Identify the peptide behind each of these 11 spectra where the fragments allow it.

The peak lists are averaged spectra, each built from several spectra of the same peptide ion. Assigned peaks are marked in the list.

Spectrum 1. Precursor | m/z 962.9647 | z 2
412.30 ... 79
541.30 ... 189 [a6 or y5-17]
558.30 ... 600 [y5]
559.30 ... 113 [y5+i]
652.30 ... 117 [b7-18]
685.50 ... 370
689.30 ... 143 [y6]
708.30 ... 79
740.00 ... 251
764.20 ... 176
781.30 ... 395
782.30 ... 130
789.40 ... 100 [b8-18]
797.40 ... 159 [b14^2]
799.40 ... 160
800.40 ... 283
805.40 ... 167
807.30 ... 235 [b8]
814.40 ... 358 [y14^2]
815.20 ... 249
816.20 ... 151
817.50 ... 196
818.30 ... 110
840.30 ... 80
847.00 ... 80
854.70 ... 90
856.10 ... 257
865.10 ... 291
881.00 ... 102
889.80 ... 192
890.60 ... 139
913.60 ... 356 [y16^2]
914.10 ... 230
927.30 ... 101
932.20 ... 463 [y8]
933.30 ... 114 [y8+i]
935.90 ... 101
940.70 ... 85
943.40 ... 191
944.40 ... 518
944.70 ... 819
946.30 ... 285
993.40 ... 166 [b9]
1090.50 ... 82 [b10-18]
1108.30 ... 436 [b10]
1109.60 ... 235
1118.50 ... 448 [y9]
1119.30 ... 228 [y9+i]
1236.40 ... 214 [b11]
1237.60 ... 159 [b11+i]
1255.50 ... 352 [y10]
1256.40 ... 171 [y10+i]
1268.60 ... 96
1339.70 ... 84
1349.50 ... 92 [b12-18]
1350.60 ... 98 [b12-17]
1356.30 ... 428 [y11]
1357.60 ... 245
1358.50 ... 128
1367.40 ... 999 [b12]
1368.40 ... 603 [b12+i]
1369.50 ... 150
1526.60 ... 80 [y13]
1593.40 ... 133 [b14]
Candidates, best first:
1) VPTTGITHWDQMPENAK (prob. 99%)
PTMs: none; Formula: C84H129N23O27S; Cleavages seen: 11 of 16; Protein: Adenylosuccinate synthetase (ade2, Q02787)

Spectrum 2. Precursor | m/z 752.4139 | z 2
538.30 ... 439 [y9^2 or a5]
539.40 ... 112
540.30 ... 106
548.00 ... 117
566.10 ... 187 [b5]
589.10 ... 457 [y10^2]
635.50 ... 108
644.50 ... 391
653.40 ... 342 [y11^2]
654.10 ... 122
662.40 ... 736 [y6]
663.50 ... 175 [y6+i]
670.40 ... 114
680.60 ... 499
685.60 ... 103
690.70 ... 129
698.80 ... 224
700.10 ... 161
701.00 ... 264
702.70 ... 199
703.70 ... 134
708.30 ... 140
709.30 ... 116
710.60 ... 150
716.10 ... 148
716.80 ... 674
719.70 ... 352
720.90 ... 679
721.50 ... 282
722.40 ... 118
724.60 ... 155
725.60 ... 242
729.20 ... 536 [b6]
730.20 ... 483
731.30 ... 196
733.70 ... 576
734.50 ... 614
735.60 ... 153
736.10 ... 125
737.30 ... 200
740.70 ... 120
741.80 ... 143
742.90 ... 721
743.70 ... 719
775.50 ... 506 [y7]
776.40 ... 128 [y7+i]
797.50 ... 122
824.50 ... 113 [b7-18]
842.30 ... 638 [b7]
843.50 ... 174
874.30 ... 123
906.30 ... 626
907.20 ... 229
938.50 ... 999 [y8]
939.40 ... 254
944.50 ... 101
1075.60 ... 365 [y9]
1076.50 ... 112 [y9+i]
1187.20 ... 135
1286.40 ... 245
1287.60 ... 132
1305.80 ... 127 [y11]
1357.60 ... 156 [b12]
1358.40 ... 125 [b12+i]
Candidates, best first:
1) VVETHYLPTFVAK (prob. 99%)
PTMs: none; Formula: C72H110N16O19; Cleavages seen: 7 of 12; Protein: Putative glutamine-dependent NAD(+) synthetase (SPCC553.02, O74940)

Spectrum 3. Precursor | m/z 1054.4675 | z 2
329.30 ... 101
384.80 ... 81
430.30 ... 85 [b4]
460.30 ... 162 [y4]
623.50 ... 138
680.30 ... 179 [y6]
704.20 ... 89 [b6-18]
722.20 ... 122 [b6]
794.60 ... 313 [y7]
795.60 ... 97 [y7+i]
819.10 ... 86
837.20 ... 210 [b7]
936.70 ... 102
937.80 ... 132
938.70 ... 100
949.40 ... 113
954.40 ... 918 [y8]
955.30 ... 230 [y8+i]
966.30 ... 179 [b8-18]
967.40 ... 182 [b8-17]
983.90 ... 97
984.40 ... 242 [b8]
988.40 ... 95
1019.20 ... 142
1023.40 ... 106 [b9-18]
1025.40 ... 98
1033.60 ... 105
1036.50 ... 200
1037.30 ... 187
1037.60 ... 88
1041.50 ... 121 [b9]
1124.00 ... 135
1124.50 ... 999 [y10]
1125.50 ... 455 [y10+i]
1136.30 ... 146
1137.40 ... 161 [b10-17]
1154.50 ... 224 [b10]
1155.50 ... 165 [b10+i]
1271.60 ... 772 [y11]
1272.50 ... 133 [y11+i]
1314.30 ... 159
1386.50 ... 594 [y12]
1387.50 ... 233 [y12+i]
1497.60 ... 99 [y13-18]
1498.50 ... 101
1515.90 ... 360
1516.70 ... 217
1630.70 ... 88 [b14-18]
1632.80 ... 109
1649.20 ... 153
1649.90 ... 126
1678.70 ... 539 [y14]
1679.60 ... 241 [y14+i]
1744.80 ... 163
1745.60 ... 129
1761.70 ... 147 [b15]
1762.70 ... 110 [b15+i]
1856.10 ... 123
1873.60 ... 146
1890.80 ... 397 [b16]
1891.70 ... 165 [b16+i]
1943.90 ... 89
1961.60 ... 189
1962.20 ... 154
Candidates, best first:
1) TNDVYEDFGLC[Carbamidomethyl]NGYLEAK (prob. 99%)
PTMs: carbamidomethylation on C11; Formula: C92H134N22O33S; Cleavages seen: 11 of 17; Protein: Maintenance of telomere capping protein 1 (SPCC1322.09, O94548)

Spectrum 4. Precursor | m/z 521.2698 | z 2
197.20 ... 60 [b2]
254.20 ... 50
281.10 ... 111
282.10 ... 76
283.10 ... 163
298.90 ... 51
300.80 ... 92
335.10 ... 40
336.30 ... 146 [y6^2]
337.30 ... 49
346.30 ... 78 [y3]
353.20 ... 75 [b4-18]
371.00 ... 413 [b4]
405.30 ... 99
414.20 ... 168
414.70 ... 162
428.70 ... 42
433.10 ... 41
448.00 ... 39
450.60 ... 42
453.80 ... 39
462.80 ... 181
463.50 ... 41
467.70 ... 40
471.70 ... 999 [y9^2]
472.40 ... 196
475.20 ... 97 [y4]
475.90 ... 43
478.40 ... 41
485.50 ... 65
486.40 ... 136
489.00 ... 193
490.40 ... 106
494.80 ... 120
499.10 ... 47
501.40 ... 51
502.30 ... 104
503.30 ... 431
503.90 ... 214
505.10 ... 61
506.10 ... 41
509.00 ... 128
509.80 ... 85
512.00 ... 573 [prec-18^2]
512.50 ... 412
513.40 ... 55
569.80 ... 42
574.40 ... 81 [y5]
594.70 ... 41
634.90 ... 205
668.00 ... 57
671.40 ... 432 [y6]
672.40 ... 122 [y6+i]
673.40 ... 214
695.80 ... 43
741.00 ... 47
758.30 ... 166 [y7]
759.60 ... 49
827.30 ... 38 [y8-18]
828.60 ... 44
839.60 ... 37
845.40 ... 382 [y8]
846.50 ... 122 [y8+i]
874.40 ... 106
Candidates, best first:
1) VPSSPVEGNR (prob. 99%)
PTMs: none; Formula: C43H72N14O16; Cleavages seen: 7 of 9; Protein: tRNA wybutosine-synthesizing protein 3 (tyw3, Q9UTA5)

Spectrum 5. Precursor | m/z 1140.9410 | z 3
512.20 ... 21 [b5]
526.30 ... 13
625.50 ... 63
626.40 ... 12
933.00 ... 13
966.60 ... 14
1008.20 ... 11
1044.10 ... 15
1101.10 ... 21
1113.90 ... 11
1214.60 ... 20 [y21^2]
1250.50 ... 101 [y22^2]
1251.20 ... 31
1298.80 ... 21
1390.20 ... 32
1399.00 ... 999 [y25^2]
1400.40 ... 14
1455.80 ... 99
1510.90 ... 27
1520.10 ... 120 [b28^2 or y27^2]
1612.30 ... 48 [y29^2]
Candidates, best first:
1) VVLAEIPTVAIDLVEINVNTSVM[Oxidation]PDEFLAHR (prob. 60%)

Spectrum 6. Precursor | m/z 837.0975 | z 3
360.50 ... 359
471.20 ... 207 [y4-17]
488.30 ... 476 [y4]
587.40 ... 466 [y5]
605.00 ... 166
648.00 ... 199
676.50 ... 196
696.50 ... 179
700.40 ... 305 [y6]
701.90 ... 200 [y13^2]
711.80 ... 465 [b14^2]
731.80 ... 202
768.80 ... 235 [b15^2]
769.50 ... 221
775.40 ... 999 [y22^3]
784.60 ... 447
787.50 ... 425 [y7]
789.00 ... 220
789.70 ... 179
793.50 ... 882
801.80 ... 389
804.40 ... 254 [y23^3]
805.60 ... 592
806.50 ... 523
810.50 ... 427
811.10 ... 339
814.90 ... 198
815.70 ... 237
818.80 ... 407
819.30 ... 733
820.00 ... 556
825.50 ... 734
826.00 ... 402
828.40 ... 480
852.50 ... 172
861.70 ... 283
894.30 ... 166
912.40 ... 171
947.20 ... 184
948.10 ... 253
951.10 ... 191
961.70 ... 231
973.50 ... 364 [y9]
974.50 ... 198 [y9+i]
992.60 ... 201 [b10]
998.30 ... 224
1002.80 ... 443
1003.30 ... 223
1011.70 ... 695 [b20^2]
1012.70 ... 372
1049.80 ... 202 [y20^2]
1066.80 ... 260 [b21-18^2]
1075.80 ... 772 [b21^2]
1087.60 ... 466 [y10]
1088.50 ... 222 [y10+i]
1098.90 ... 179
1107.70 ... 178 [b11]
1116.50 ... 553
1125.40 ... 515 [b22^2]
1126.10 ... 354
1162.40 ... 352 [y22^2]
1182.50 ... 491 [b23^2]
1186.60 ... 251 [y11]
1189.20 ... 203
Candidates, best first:
1) VSPKPPTEGVDSEVNGESLVQVNK (prob. 99%)
PTMs: none; Formula: C107H177N29O40; Cleavages seen: 15 of 23; Protein: Uncharacterized protein P25A2.03 (SPCP25A2.03, Q9URT2)

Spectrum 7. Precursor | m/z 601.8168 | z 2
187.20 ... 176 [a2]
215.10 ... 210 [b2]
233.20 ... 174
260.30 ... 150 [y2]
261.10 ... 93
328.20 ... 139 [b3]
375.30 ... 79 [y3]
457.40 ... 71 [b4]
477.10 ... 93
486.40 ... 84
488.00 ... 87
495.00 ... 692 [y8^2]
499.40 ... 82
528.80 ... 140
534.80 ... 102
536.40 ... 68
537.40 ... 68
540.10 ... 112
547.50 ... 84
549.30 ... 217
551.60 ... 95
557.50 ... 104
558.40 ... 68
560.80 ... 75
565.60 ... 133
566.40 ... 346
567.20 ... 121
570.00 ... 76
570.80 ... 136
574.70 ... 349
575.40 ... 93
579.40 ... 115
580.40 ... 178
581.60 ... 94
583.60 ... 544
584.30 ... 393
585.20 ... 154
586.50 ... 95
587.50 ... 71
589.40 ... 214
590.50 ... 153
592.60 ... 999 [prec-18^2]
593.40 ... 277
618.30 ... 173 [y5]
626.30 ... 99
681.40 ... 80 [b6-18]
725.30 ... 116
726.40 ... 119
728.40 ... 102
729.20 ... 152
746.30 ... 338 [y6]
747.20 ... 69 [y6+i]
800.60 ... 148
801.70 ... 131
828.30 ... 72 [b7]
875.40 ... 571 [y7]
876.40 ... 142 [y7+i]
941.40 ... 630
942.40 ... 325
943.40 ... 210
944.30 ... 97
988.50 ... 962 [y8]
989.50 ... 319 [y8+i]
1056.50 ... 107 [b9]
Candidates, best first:
1) TLLEQNEDIK (prob. 99%)
PTMs: none; Formula: C51H87N13O20; Cleavages seen: 7 of 9; Protein: Cell division control protein 45 homolog (sna41, O74113)

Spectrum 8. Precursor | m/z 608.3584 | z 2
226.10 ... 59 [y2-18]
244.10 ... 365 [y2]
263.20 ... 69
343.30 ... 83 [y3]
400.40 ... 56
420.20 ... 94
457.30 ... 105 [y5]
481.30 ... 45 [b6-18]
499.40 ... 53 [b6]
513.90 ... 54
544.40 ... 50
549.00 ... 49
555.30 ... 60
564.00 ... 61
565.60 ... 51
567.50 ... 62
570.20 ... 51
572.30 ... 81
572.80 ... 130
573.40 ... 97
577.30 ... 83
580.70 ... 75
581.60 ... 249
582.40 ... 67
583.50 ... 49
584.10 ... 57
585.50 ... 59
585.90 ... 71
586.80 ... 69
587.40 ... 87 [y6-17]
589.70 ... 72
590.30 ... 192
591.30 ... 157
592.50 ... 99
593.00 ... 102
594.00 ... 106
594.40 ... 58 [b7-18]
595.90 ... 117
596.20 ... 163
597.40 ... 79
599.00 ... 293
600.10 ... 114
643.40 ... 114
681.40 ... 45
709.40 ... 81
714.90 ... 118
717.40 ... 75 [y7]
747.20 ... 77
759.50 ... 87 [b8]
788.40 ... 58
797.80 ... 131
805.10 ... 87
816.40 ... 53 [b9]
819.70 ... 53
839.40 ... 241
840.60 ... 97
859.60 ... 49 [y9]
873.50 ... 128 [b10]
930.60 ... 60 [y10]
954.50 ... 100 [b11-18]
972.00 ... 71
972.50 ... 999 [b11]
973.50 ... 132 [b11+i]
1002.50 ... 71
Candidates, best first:
1) TAIAAALFGGVPK (prob. 99%)
PTMs: none; Formula: C57H94N14O15; Cleavages seen: 7 of 12; Protein: DNA replication licensing factor mcm2 (mcm2, P40377)

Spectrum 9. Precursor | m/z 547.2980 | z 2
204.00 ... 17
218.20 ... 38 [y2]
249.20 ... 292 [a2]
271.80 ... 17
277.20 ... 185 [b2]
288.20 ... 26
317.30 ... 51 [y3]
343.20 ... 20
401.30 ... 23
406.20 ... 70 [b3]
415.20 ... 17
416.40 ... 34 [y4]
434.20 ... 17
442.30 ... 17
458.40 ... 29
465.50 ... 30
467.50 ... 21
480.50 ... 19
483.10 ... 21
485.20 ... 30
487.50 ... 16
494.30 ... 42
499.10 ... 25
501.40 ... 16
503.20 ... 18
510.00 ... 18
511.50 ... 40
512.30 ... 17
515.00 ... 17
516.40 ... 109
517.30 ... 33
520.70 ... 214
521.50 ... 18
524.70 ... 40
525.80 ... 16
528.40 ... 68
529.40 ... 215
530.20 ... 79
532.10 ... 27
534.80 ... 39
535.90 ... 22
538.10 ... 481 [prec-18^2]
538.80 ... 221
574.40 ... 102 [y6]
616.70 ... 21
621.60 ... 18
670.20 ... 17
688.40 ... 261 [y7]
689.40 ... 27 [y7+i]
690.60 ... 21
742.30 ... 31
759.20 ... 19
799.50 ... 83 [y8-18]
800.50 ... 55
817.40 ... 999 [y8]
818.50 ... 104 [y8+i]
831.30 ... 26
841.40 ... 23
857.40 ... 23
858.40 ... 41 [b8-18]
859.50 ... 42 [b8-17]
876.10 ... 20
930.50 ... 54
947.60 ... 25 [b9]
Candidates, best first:
1) YLENGTVVAK (prob. 99%)
PTMs: none; Formula: C49H80N12O16; Cleavages seen: 7 of 9; Protein: Amino-acid acetyltransferase, mitochondrial (arg6, O94330)

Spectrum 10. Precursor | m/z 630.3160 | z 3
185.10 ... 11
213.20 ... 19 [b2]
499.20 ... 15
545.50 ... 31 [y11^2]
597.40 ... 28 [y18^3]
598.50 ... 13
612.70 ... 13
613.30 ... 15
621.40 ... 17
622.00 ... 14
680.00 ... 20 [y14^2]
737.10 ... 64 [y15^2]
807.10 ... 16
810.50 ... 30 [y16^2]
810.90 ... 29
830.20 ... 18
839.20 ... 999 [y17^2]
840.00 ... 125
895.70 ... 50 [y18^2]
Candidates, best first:
1) VLGFNVGIGGGM[Oxidation]GTTHNNK (prob. 90%)
PTMs: oxidation on M12; Formula: C80H129N25O26S; Cleavages seen: 6 of 18; Protein: Sulfite reductase [NADPH] subunit beta (sir1, Q1K9C2)

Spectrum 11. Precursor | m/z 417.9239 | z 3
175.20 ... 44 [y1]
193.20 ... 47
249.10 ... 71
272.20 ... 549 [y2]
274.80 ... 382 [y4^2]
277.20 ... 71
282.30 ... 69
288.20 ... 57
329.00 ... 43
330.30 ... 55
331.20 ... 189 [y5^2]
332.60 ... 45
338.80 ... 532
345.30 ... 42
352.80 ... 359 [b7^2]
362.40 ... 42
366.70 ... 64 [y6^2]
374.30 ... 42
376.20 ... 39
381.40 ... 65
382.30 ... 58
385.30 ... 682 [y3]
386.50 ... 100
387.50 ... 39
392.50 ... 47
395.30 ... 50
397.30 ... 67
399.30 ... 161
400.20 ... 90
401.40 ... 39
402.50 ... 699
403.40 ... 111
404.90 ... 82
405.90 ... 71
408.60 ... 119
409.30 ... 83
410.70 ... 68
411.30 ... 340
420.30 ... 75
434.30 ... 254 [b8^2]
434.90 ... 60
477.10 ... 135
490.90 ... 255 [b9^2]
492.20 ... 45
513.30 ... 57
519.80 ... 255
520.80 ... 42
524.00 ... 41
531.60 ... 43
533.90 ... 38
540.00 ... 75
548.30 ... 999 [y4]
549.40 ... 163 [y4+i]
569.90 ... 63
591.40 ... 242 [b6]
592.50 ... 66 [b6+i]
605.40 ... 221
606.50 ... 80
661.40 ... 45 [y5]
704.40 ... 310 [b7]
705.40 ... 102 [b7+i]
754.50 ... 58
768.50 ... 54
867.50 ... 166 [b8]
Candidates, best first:
1) VLHAVALYIPR (prob. 99%)
PTMs: none; Formula: C60H98N16O13; Cleavages seen: 6 of 10; Protein: TBC domain-containing protein C1778.09 (SPBC1778.09, Q9Y7J5)

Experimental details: Taxonomy: Schizosaccharomyces pombe. These are CID spectra. Fragment m/z values are accurate only to about 0.5.